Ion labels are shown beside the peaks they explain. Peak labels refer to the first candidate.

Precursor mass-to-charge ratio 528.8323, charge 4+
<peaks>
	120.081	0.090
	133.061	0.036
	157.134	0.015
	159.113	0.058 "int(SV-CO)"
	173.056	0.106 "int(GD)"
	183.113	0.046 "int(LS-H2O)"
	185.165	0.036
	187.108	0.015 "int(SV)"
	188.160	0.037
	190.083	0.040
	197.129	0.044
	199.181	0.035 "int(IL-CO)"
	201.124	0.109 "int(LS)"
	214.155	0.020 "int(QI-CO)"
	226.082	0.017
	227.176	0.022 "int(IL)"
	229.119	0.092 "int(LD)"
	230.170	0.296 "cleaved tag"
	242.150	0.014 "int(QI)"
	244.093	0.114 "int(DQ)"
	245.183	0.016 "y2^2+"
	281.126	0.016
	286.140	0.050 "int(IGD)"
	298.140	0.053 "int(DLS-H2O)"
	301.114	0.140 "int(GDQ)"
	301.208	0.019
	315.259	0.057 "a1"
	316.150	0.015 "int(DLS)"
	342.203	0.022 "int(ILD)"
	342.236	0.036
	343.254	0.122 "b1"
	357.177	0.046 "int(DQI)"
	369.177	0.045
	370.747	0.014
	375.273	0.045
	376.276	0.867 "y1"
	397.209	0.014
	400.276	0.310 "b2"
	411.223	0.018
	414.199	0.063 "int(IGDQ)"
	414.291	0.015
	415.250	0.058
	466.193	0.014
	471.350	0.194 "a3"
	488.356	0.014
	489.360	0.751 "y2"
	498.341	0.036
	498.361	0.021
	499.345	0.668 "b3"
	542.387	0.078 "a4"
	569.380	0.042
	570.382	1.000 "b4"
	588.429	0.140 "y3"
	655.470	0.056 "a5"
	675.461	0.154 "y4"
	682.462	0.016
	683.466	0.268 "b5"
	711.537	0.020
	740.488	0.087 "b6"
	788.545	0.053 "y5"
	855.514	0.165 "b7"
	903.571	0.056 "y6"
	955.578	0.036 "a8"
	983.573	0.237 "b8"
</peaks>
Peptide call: [+229.1629]-IGVAIGDQILDLSVIK[+229.1629]
Estimated confidence: 99%
Other candidates: n/a
Modified residues: a TMT 6/10/11-plex tag on the N-terminus and a TMT 6/10/11-plex tag on K16
Molecular formula: C91[13C]8H172N20[15N]2O27
Precursor error: +1.4 ppm
Matched intensity: 90%
Backbone bonds with an ion: 14 of 15
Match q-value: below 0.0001
From protein: Fumarylacetoacetase (Fah, P35505)
Measured neutral mass: 2111.300 Da

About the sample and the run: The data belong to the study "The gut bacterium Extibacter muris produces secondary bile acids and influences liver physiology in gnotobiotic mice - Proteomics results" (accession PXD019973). The biological material was derived from Mus musculus. Recorded for this sample: material: liver. The proteins underwent trypsin digestion. Spectrometer: Q Exactive HF.